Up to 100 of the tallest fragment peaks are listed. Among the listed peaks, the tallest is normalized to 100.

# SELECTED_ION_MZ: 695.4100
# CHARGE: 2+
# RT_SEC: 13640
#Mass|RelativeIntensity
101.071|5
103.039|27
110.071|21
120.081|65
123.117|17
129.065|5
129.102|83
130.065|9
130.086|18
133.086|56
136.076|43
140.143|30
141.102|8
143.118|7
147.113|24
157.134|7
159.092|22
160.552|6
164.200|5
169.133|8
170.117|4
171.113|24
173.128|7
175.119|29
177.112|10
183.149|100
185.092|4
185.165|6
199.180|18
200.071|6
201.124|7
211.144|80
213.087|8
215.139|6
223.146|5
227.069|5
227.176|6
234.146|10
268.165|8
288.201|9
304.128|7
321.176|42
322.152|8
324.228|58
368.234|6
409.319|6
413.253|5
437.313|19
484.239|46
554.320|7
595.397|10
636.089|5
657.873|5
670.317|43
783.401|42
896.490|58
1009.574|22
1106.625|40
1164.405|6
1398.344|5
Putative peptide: IGIPLLLWYSSK, 99%
Modified residues: none
Calculated monoisotopic mass: 1388.8068 Da
Matched intensity: 49%
Bond coverage: 10 of 11
From protein: Translocon-associated protein subunit beta (SSR2, P43308)
Protein positions: 161-172
Taxon: Homo sapiens
Matched peaks:
147.113	y1 +K
234.146	y2 +S
321.176	y3 +S
484.239	y4 +Y
670.317	y5 +W
783.401	y6 +L
896.490	y7 +L
1009.574	y8 +L
1106.625	y9 +P
171.113	b2 +IG
129.102	y1-H2O
130.086	y1-NH3
143.118	a2
268.165	internal GIP
324.228	internal IPL
413.253	internal LLW
437.313	internal IPLL
136.076	Imm-Y
159.092	Imm-W

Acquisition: This one is from Homo sapiens. Experimental condition: material: fibroblast cells; treatment: interleukin 1-beta; extract: nuclear protein fraction; method: data-dependent LC-MS/MS, Q Exactive, label-free. Precursors were fragmented using HCD.